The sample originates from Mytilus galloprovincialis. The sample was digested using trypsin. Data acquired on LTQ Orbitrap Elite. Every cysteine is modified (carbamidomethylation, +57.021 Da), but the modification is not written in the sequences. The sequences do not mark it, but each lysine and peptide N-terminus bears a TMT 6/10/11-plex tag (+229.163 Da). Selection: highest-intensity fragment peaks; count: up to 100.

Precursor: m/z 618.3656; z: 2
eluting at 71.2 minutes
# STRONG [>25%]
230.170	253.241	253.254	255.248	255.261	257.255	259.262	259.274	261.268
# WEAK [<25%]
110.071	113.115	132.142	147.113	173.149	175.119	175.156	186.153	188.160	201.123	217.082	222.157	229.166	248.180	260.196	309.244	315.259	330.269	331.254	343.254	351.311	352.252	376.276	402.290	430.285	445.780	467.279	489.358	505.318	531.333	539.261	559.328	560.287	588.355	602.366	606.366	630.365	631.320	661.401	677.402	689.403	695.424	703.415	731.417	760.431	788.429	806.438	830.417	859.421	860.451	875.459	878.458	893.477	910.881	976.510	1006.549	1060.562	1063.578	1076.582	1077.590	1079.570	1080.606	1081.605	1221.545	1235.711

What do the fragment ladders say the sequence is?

A precursor at m/z 618.3656 with charge 2+ means a neutral mass of 1234.717 Da.

y series read C-terminus first; origin at water plus a proton (19.018):
y1 376.276: +357.258 = K(+229.16)
y2 505.318: +129.042 = E
y3 606.366: +101.048 = T
y4 677.402: +71.036 = A
y5 806.438: +129.036 = E
y6 893.477: +87.039 = S
From the final y ion to the full peptide (MH+): 342.25 = L/I with the terminal +229.16

The b series goes from the N-terminus, and its starting value is a proton (1.007):
b1 343.254: +342.247 = L/I with the terminal +229.16
b2 430.285: +87.031 = S
b3 559.328: +129.043 = E
b4 630.365: +71.037 = A
b5 731.417: +101.052 = T
b6 860.451: +129.034 = E
Subtracting water and the last b ion from MH+: 357.26 = K(+229.16)

The peptide ISEATEK is the match, with a theoretical mass of 1234.717 Da. The ladders do not distinguish L from I.

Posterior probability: 99%
Interpreted peaks: 376.276 is y1 | 505.318 is y2 | 606.366 is y3 | 677.402 is y4 | 806.438 is y5 | 893.477 is y6 | 343.254 is b1 | 430.285 is b2 | 559.328 is b3 | 630.365 is b4 | 731.417 is b5 | 860.451 is b6 | 588.355 is y3-H2O | 788.429 is y5-H2O | 875.459 is y6-H2O | 315.259 is a1 | 402.290 is a2 | 531.333 is a3 | 602.366 is a4 | 703.415 is a5 | 230.170 is whole tag